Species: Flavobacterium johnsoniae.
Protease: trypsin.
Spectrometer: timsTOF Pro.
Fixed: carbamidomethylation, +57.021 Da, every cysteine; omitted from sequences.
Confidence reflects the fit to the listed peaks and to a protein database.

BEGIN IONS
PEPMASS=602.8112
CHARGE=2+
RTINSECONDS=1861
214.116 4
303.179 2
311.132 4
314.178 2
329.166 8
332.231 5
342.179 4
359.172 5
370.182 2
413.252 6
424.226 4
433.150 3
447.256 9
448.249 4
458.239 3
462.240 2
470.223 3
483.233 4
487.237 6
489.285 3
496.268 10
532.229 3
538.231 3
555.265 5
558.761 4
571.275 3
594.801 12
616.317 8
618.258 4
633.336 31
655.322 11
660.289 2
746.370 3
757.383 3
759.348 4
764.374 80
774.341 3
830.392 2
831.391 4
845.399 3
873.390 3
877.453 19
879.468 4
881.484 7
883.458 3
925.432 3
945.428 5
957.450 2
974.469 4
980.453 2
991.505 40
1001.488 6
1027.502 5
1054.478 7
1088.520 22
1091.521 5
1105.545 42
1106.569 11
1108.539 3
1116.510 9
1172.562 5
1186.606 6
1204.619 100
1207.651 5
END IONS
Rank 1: VNNLMWDGKK (confident, 99%)
Modified residues: none
Elemental formula: C53H85N15O15S
Theoretical neutral mass: 1203.6070 Da
Share of listed intensity explained: 65%
Source protein: Small ribosomal subunit protein uS7 (rpsG, A5FMY4)
Precursor neutral mass: 1203.608 Da
Order taken from the database: G8-K10
Peak identities: 332.231 is y3; 447.256 is y4; 633.336 is y5; 764.374 is y6; 877.453 is y7; 991.505 is y8; 1105.545 is y9; 214.116 is b2; 873.390 is b7; 616.317 is y5-NH3; 746.370 is y6-H2O; 974.469 is y8-NH3; 1088.520 is y9-NH3; 311.132 is b3-NH3; 555.265 is b5-NH3; 845.399 is a7; 1204.619 is precursor; 342.179 is internal NNL; 359.172 is internal NLM